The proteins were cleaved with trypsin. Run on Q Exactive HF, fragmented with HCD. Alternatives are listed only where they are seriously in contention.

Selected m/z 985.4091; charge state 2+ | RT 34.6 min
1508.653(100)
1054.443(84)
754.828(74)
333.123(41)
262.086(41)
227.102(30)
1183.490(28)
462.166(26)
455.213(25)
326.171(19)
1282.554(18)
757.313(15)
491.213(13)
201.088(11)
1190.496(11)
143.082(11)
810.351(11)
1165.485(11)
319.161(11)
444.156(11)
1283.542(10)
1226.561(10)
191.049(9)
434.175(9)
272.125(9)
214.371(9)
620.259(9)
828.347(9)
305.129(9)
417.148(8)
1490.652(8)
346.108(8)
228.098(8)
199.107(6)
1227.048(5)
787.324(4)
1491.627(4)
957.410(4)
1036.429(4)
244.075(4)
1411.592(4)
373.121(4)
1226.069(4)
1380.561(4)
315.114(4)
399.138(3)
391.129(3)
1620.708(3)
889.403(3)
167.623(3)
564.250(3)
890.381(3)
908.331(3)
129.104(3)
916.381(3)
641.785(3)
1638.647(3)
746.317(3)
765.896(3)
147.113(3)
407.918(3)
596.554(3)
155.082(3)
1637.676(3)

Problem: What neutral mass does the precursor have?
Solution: The calculation (m/z − 1.00728) × 2 returns 1968.804 Da.

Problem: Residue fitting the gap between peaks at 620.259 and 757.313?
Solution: With a residue mass of 137.059, histidine (H) matches the gap of 137.054.

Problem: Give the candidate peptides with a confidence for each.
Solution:
#1 SCAAEPEVEPEAHEGDGDK: 99%

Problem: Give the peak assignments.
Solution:
129.104 y1-H2O
143.082 int. AA
147.113 y1
191.049 b2
199.107 int. EP-CO
201.088 int. AE
227.102 int. EP
244.075 b3-H2O
262.086 b3
272.125 int. AAE
305.129 a4
315.114 b4-H2O
319.161 y3
326.171 int. PEV
333.123 b4
444.156 b5-H2O
455.213 int. EPEV
462.166 b5
491.213 y5
620.259 y6
641.785 y12^2+
746.317 y14-NH3^2+
754.828 y14^2+
757.313 y7
787.324 b8
810.351 y8-H2O
828.347 y8
890.381 y17^2+
916.381 b9
1036.429 y10-H2O
1054.443 y10
1165.485 y11-H2O
1183.490 y11
1282.554 y12
1411.592 y13
1490.652 y14-H2O
1491.627 y14-NH3
1508.653 y14
1637.676 y15

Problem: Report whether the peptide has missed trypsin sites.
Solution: No, none.

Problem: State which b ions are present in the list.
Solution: b2, b3, b4, b5, b8 and b9.

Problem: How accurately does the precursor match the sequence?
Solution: Against the calculated m/z of 985.4076, the error is +1.5 ppm.